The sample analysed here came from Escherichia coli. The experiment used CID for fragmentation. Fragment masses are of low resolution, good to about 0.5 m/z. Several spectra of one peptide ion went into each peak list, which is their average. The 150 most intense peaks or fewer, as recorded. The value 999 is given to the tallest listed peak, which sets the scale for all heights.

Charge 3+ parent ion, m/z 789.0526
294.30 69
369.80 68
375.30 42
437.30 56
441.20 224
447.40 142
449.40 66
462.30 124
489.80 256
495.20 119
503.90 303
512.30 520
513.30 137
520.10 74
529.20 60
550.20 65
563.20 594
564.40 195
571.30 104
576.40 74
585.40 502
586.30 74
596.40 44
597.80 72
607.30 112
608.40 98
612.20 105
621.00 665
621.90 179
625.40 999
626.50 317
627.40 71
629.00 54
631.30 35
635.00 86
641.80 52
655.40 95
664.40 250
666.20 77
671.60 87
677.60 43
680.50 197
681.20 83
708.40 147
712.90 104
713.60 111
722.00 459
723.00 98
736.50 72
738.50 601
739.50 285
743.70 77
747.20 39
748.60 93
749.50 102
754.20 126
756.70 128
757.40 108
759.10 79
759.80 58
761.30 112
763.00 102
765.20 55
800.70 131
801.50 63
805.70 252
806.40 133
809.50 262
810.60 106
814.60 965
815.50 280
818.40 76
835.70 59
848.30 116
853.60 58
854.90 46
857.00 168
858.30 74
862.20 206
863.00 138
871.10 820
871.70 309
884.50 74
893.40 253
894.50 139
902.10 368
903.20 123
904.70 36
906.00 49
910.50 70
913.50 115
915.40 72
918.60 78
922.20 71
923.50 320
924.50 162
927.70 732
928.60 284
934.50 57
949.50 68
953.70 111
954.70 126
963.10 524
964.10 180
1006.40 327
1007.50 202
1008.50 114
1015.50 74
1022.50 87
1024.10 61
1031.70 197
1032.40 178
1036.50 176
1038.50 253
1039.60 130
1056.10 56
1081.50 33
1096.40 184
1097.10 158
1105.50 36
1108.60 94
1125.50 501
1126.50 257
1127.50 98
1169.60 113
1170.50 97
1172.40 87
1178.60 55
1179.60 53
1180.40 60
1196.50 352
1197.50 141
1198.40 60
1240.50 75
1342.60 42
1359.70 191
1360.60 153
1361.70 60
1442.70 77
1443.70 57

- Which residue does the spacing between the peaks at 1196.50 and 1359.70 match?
  Observed 163.20, residue mass 163.06, matched to tyrosine (Y).

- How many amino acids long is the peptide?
  A total of 21 residues.

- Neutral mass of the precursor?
  Mass (neutral) 2364.136 Da, computed as (m/z − 1.00728) × 3.

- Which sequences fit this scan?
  {"HRGPDWSGIYASDNAILAHER": "confident, 99%"}

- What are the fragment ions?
  294.30 -> b2 | 441.20 -> y3 | 447.40 -> b8(2+) | 462.30 -> y8(2+) | 503.90 -> b9(2+) | 512.30 -> y4 | 513.30 -> y4 isotope | 563.20 -> b5 or y10(2+) | 585.40 -> b10(2+) | 607.30 -> y5-18 | 621.00 -> b11(2+) | 625.40 -> y5 | 626.50 -> y5 isotope | 664.40 -> b12(2+) | 680.50 -> y12(2+) | 722.00 -> b13(2+) | 738.50 -> y6 | 739.50 -> y6 isotope | 749.50 -> b6 | 809.50 -> y7 | 810.60 -> y7 isotope | 814.60 -> b15(2+) | 818.40 -> b7-18 | 871.10 -> b16(2+) | 893.40 -> b8 | 894.50 -> b8 isotope | 902.10 -> y16(2+) | 923.50 -> y8 | 924.50 -> y8 isotope | 927.70 -> b17(2+) | 963.10 -> b18(2+) | 1006.40 -> b9 | 1007.50 -> b9 isotope | 1031.70 -> b19(2+) | 1036.50 -> y19(2+) | 1038.50 -> y9 | 1039.60 -> y9 isotope | 1096.40 -> b20(2+) | 1125.50 -> y10 | 1126.50 -> y10 isotope | 1169.60 -> b10 | 1170.50 -> b10 isotope | 1196.50 -> y11 | 1197.50 -> y11 isotope | 1240.50 -> b11 | 1359.70 -> y12 | 1360.60 -> y12 isotope | 1442.70 -> b13 | 1443.70 -> b13 isotope

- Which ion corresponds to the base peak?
  m/z: 625.40 | Ion: y5 | Description: the last 5 residues (LAHER), charge 1+

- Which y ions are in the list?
  y3, y4, y5, y6, y7, y8, y9, y10, y11, y12, y16 and y19.